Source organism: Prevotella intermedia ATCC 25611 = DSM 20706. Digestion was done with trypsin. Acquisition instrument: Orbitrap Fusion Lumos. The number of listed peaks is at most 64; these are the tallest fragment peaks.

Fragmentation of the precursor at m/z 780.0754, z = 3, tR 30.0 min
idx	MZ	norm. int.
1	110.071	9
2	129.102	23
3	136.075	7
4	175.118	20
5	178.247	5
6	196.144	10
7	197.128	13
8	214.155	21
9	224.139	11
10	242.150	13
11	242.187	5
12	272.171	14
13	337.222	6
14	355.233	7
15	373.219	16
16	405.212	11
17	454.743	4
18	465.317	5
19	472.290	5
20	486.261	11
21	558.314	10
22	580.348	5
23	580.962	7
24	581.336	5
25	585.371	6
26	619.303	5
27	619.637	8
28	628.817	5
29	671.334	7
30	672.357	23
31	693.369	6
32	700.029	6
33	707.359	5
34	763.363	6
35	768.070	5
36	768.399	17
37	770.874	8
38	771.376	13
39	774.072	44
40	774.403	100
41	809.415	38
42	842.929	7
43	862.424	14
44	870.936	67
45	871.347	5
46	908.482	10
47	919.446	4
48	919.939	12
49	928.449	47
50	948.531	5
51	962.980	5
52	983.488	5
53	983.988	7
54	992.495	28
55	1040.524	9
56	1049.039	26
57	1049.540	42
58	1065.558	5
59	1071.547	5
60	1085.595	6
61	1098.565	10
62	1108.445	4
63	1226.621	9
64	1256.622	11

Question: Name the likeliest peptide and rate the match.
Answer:
1. QLLKDNRVDANYVHNHVFR (prob. 99%)

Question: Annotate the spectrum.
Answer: 175.118 y_1, 558.314 y_4, 672.357 y_5, 809.415 y_6, 405.212 y_6++, 908.482 y_7, 454.743 y_7++, 1071.547 y_8, 1256.622 y_10, 628.817 y_10++, 870.936 y_14++, 928.449 y_15++, 992.495 y_16++, 1049.039 y_17++, 242.150 b_2, 355.233 b_3, 862.424 y_14-NH3++, 919.446 y_15-H2O++, 919.939 y_15-NH3++, 983.488 y_16-H2O++, 983.988 y_16-NH3++, 1040.524 y_17-NH3++, 224.139 b_2-H2O, 337.222 b_3-H2O, 465.317 b_4-H2O, 580.348 b_5-H2O, 1065.558 b_9-NH3, 707.359 b_12-NH3++, 214.155 a_2, 774.072 parent-H2O+++, 774.403 parent-NH3+++, 242.187 int(LK), 110.071 imm. H, 136.075 imm. Y, 1049.540 y_17++ isotope

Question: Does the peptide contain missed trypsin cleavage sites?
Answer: The missed-cleavage count is 2, with no cut after K4 and R7.